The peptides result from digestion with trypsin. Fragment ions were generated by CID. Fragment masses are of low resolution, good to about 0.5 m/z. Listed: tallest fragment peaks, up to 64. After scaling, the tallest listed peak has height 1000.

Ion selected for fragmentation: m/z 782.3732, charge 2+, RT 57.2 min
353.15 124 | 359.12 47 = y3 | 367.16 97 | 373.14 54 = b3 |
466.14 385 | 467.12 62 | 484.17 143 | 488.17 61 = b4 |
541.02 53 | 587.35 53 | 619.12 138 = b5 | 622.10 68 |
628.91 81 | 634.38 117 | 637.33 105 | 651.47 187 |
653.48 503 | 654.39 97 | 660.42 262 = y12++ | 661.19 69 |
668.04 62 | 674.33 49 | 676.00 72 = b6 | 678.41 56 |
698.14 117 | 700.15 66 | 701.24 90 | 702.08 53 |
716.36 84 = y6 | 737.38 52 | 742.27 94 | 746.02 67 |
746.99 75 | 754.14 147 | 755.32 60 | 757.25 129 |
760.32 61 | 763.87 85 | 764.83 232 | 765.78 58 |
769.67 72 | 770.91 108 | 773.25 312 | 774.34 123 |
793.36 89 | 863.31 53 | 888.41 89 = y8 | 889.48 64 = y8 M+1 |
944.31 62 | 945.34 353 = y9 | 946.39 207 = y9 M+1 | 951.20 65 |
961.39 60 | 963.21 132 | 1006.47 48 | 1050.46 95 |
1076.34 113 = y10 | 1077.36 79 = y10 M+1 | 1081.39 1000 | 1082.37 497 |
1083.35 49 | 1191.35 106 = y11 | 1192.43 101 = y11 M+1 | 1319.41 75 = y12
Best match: MLQDMGDGEDLLVK
Estimated probability: 0.99
Modified residues: none
Molecular formula: C65H110N16O24S2
Theoretical neutral mass: 1562.7320 Da
Error: -0.1 ppm
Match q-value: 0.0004
Neutral mass: 1562.732 Da